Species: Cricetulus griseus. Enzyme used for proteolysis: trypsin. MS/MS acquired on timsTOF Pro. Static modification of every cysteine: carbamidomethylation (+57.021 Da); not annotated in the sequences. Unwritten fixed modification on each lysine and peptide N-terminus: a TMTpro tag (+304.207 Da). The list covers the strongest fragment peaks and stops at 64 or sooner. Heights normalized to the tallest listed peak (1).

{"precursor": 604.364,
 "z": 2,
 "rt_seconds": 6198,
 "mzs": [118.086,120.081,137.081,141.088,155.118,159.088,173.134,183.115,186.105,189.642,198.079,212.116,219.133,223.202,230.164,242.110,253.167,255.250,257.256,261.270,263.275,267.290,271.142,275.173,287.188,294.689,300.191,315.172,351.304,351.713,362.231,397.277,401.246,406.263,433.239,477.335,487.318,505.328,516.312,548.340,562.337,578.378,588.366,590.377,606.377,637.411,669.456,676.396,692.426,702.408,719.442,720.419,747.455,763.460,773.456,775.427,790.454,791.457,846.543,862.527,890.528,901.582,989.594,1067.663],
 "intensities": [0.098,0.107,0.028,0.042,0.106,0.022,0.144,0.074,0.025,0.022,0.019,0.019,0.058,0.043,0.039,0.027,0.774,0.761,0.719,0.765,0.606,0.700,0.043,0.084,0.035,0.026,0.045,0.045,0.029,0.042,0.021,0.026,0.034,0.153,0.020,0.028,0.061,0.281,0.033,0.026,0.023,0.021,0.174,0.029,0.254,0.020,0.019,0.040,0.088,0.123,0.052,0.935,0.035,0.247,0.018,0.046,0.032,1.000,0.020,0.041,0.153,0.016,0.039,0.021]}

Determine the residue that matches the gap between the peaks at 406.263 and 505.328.
Gap: 99.065 | Match: valine (V) | Residue mass: 99.068

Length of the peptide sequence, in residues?
The peptide is 9 residues long.

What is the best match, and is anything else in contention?
TVTNAVVTV - high

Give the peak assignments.
y1 (118.086), y2 (219.133), y3-H2O (300.191), b1 (406.263), a2 (477.335), b2-H2O (487.318), b2 (505.328), a3 (578.378), b3-H2O (588.366), b3 (606.377), a4 (692.426), b4-H2O (702.408), b4 (720.419), a5 (763.460), b5 (791.457), a6 (862.527), b6 (890.528), b7 (989.594)

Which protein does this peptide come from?
Heat shock cognate 71 kDa protein (HSPA8, P19378), residues 138 to 146; the same sequence is also encoded elsewhere (other genes: 4).

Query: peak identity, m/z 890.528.
For m/z 890.528, the assignment is b6: the first 6 residues (TVTNAV), charge 1+.

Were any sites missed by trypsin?
Count: 0.